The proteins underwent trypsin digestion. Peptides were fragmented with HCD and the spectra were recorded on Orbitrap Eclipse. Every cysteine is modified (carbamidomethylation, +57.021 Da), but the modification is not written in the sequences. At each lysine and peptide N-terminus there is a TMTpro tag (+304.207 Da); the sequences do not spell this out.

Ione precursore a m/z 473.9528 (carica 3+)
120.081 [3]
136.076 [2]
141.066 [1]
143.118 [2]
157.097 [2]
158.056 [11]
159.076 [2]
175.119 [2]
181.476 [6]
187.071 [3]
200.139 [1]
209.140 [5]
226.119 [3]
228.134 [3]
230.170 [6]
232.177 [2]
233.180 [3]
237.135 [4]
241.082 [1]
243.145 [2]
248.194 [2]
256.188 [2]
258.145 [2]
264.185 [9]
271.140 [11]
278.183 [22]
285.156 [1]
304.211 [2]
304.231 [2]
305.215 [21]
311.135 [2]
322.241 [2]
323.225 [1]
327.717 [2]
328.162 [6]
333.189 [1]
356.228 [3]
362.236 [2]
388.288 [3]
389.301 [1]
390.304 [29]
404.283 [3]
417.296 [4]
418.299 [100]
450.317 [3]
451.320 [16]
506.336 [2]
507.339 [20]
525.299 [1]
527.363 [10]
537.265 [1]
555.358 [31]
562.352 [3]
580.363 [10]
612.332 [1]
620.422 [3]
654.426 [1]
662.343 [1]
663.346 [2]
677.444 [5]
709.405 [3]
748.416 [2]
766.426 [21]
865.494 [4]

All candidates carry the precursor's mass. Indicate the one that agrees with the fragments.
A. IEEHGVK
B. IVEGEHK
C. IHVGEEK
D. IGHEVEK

C (IHVGEEK). Count the b and y ions that match: 3 for A, 2 for B, 11 for C and 3 for D.

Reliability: very strong, 99%
What each peak is:
int(VG): 157.097
int(GE-CO): 159.076
int(GE): 187.071
int(HV-CO): 209.140
int(HV): 237.135
b2 2+: 278.183
intact tag: 305.215
b3 2+: 327.717
b4 2+: 356.228
a1: 390.304
b1: 418.299
y1: 451.320
a2: 527.363
b2: 555.358
y2-H2O: 562.352
y2: 580.363
b3: 654.426
y3: 709.405
y4-H2O: 748.416
y4: 766.426
y5: 865.494